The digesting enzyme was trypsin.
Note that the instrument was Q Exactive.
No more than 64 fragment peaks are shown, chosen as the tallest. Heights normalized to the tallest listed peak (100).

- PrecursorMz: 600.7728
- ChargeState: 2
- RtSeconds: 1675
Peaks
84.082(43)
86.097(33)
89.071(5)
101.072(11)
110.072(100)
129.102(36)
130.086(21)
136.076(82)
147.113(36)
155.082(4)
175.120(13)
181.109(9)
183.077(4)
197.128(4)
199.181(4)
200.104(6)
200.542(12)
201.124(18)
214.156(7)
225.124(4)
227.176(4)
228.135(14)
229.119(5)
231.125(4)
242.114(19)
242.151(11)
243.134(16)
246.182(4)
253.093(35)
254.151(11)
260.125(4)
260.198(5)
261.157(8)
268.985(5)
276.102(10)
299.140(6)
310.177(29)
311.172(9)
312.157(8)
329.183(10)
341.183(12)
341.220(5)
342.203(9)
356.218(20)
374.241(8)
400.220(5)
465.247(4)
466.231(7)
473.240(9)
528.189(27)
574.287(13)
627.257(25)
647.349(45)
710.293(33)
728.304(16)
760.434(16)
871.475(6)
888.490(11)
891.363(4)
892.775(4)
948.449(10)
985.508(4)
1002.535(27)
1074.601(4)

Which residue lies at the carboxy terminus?
Residue: lysine (K).

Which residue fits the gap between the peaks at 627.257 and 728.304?
Peak-to-peak difference 101.047; matches threonine (T), residue mass 101.048.

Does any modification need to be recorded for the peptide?
Modifications to report: none.

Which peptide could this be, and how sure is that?
HDSGMVTYYK
Estimated confidence: confident

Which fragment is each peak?
| m/z | ion |
|---|---|
| 147.113 | y(1) |
| 310.177 | y(2) |
| 473.240 | y(3) |
| 574.287 | y(4) |
| 948.449 | y(8) |
| 253.093 | b(2) |
| 528.189 | b(5) |
| 627.257 | b(6) |
| 728.304 | b(7) |
| 891.363 | b(8) |
| 129.102 | y(1)-H2O |
| 130.086 | y(1)-NH3 |
| 710.293 | b(7)-H2O |
| 201.124 | internal-VT |
| 276.102 | internal-SGM |
| 84.082 | K-NH3 immonium |
| 110.072 | H immonium |
| 136.076 | Y immonium |

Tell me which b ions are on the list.
b2, b5, b6, b7 and b8.

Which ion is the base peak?
The peak at m/z 110.072 is H immonium: the immonium ion of histidine.

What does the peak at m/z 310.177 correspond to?
m/z: 310.177 | Ion: y(2) | Description: the last 2 residues (YK), charge 1+

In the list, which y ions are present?
y1, y2, y3, y4 and y8.